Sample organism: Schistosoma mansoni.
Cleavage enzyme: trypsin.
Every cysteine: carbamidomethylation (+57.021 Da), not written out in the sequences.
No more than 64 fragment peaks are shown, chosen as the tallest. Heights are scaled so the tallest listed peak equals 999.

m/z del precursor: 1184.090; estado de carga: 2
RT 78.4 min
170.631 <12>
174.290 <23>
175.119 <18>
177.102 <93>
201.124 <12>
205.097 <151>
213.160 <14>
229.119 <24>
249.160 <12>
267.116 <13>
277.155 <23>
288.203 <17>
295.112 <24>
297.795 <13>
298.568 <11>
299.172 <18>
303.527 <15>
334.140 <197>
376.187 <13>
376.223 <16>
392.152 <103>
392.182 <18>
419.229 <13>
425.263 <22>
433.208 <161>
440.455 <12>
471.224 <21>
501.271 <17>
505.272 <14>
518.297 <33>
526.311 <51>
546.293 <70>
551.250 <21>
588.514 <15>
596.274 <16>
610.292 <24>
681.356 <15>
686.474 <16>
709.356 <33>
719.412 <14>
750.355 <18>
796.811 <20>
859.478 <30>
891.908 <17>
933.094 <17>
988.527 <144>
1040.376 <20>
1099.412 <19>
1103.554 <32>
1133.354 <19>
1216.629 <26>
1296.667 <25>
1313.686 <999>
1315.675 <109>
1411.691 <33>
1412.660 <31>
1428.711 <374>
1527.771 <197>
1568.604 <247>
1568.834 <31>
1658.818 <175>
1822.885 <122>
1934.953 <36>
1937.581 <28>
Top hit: GFEVLYMVDPIDEYAVTHLR - 99%
Calculated mass: 2366.1617 Da
Cleavages seen: 16 of 19
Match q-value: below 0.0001
Measured neutral mass: 2366.165 Da
Order not fixed by the main ion series: G1-F2, Y14-V16
Fragment ions: y(1)+ 175.12; a(2)+ 177.10; internal VT 201.12; b(2)+ 205.10; internal VL 213.16; internal EV 229.12; internal LY-CO 249.16; internal YM-CO 267.12; internal LY 277.16; y(2)+ 288.20; internal YM 295.11; b(3)+ 334.14; internal FEV 376.19; internal VLY 376.22; y(3)+ 425.26; b(4)+ 433.21; a(5)+ 518.30; y(4)+ 526.31; b(5)+ 546.29; a(6)+ 681.36; b(6)+ 709.36; y(7)+ 859.48; y(8)+ 988.53; y(9)+ 1103.55; y(10)+ 1216.63; y(11)-NH3+ 1296.67; y(11)+ 1313.69; y(12)-NH3+ 1411.69; y(12)+ 1428.71; y(13)+ 1527.77; y(14)+ 1658.82; y(16)+ 1934.95